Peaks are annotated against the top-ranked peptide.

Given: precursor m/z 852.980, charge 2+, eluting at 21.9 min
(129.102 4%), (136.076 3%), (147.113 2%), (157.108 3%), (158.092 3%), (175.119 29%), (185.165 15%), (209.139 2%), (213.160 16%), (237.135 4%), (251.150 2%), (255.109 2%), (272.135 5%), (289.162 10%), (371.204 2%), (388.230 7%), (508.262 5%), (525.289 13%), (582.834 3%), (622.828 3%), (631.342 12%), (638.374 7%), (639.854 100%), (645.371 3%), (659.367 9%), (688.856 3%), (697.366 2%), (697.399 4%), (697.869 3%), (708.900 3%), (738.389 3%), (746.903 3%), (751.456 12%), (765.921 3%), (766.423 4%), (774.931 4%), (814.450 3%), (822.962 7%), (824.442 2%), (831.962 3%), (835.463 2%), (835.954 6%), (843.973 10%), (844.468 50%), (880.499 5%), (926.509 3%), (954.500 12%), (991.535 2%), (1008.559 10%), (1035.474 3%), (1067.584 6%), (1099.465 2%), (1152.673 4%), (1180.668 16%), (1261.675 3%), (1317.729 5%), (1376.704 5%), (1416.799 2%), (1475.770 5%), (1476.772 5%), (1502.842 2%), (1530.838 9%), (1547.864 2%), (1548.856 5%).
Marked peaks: y1 +R at 175.12, y2 +N at 289.16, y3 +V at 388.23, y4 +H at 525.29, y5 +L at 638.37, y6 +L at 751.46, y7 +E at 880.50, y8 +Q at 1008.56, y9(2+) +R at 582.83, y10(2+) +N at 639.85, y11(2+) +D at 697.37, y12(2+) +V at 746.90, b2 +IV at 213.16, b6 at 697.40, b8 +QE at 954.50, b9 +L at 1067.58, b10 +L at 1180.67, b11 +H at 1317.73, b11(2+) at 659.37, b12 +V at 1416.80, b12(2+) at 708.90, b13 +N at 1530.84, b13(2+) at 765.92, y1-H2O at 157.11, y1-NH3 at 158.09, y2-NH3 at 272.14, y3-NH3 at 371.20, y4-NH3 at 508.26, y8-NH3 at 991.54, y10-NH3 at 1261.68, y10-NH3(2+) at 631.34, y11-NH3 at 1376.70, y11-NH3(2+) at 688.86, y12-NH3 at 1475.77, y12-NH3(2+) at 738.39, a2 at 185.17, a8 at 926.51, a10 at 1152.67, a13 at 1502.84, p-H2O(2+) at 843.97, p-NH3(2+) at 844.47, HV-CO internal at 209.14, HV internal at 237.14, LH internal at 251.15, y11(2+) 13C at 697.87, b13(2+) 13C at 766.42, y12-NH3 13C at 1476.77
First choice: IVVDNRQELLHVNR
Assignment confidence: 99%
Mods: none
Chemical formula: C73H125N25O22
Calculated mass: 1703.9431 Da
Cleavages seen: 12 of 13
From protein: Diaminopimelate decarboxylase (lysA, A3DD89)
Residues: 129-142
Taxon: Acetivibrio thermocellus
Precursor neutral mass: 1703.945 Da
Residues the ladder does not order: I1-V2

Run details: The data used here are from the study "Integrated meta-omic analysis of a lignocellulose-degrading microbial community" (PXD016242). Sample conditions: organism: SEM1b microbial consortium (Ruminiclostridium thermocellum, Coprothermobacter proteolyticus, Methanothermobacter thermautotrophicus and others); material: cells from culture; medium: spruce cellulose medium; time: 23 h. Proteolytic enzyme: trypsin. Run on Q Exactive, fragmented with HCD.